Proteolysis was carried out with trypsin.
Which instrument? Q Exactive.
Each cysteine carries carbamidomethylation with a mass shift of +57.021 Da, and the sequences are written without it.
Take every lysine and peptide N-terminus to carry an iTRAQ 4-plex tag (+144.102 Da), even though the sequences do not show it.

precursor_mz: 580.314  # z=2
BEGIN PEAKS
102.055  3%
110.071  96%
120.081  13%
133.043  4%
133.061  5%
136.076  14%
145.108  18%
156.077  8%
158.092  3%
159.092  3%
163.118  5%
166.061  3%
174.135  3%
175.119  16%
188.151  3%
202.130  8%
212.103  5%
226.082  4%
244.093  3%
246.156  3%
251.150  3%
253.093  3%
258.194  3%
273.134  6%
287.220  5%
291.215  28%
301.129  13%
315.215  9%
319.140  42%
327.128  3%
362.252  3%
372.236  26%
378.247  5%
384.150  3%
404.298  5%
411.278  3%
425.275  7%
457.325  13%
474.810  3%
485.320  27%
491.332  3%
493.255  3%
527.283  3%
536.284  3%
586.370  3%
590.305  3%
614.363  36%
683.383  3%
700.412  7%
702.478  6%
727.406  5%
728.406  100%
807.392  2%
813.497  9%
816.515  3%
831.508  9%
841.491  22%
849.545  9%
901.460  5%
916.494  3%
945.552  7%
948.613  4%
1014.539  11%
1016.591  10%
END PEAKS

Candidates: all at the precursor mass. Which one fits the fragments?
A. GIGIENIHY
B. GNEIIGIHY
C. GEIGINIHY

A, that is, GIGIENIHY. Matched ions (b and y): 8 for A, 4 for B and 5 for C.

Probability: 0.99
Matched peaks: 319.140 y2, 202.130 b1, 315.215 b2, 372.236 b3, 485.320 b4, 614.363 b5, 728.406 b6, 841.491 b7, 301.129 y2-H2O, 174.135 a1, 287.220 a2, 457.325 a4, 586.370 a5, 700.412 a6, 813.497 a7, 226.082 internal EN-H2O, 244.093 internal EN, 251.150 internal IH, 102.055 immonium E, 110.071 immonium H, 136.076 immonium Y, 145.108 intact tag